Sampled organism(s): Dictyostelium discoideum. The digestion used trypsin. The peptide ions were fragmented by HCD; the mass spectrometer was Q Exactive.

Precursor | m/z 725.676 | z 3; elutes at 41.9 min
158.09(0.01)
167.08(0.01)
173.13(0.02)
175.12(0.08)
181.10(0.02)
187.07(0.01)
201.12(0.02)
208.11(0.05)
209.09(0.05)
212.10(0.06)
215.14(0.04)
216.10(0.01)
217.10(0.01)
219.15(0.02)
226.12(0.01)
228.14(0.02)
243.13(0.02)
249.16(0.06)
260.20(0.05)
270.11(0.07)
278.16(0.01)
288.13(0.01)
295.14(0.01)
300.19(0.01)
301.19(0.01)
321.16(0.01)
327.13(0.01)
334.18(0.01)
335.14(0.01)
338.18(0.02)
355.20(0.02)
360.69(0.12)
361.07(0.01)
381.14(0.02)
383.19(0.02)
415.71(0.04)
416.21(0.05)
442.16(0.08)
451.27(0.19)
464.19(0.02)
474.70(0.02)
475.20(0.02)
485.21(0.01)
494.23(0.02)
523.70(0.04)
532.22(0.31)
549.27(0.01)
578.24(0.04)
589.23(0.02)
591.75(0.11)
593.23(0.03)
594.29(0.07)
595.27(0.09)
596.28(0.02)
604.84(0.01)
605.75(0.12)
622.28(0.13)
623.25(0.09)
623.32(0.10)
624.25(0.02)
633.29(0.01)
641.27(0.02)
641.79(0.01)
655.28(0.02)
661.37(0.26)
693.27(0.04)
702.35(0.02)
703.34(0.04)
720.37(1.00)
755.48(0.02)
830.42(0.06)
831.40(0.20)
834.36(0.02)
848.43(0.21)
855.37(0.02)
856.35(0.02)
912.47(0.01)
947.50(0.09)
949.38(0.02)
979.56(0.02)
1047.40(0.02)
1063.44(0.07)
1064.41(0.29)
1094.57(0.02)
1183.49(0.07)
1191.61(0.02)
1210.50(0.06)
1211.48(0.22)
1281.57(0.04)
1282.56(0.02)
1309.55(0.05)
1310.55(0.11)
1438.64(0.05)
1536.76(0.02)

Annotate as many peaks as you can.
[(158.09, "y1-NH3"), (175.12, "y1"), (208.11, "b2-H2O"), (209.09, "b2-NH3"), (212.10, "PN internal"), (226.12, "b2"), (228.14, "VQ internal"), (270.11, "PGD internal"), (321.16, "y2-NH3"), (327.13, "PND internal"), (338.18, "y2"), (360.69, "y6(2+)"), (383.19, "PGDL internal"), (415.71, "y7-H2O(2+)"), (442.16, "PNDD internal"), (451.27, "y3"), (464.19, "HPND internal"), (474.70, "b8-H2O(2+)"), (475.20, "b8-H2O(2+) iso1"), (485.21, "b4-H2O"), (532.22, "b9-H2O(2+)"), (549.27, "y4-NH3"), (589.23, "PNDDF internal"), (596.28, "y15(3+)"), (605.75, "b10-H2O(2+)"), (622.28, "b5-H2O"), (623.25, "b5-NH3"), (623.32, "y5"), (655.28, "b11-H2O(2+)"), (703.34, "y6-NH3"), (720.37, "y6"), (830.42, "y7-H2O"), (831.40, "y7-NH3"), (834.36, "b7-NH3"), (848.43, "y7"), (947.50, "y8"), (949.38, "b8-NH3"), (1064.41, "b9-NH3"), (1094.57, "y9"), (1210.50, "b10-H2O"), (1211.48, "b10-NH3"), (1309.55, "b11-H2O"), (1310.55, "b11-NH3")]

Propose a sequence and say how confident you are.
QPYNHPNDDFVQPGDLYR
Certainty: 0.99